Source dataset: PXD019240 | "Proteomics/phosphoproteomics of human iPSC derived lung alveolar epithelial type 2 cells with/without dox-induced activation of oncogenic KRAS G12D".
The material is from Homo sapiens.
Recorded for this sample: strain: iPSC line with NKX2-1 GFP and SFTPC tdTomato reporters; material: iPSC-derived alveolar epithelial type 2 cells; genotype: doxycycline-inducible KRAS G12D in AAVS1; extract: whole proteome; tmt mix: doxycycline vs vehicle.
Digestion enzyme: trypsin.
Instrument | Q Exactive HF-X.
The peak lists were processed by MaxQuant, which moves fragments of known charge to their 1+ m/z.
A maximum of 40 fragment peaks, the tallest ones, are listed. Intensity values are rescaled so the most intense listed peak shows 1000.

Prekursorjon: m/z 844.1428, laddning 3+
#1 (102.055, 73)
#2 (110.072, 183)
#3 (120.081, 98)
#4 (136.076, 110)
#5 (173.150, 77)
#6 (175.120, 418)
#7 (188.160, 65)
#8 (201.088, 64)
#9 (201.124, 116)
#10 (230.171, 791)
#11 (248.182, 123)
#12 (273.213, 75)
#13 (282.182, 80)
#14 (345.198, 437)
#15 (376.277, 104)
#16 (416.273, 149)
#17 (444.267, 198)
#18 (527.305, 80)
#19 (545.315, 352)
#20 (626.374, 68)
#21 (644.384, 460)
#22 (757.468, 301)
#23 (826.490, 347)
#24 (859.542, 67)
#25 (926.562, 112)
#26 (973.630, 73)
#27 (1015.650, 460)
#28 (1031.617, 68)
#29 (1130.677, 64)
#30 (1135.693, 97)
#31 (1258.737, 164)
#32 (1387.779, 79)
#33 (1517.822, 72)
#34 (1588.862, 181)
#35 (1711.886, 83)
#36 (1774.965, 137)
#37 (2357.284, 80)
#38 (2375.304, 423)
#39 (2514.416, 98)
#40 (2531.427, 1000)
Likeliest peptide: [TMT6plex]-DVTVLSVAEEQDLLK[TMT6plex]QER, 0.99
Modified residues: a TMT 6/10/11-plex tag on the N-terminus and a TMT 6/10/11-plex tag on K15; Precursor error: +0.4 ppm; Intensity explained: 58%; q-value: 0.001; Protein's organism: Homo sapiens; Observed mass: 2529.407 Da
Fragment matches: 102.055: Imm-E, 175.120: y1, 201.088: internal AE, 201.124: internal VT, 230.171: whole tag, 345.198: b1, 416.273: a2, 444.267: b2, 527.305: b3-H2O, 545.315: b3, 626.374: b4-H2O, 644.384: b4, 757.468: b5, 826.490: b6-H2O, 1015.650: y6, 1130.677: y7, 1258.737: y8, 1387.779: y9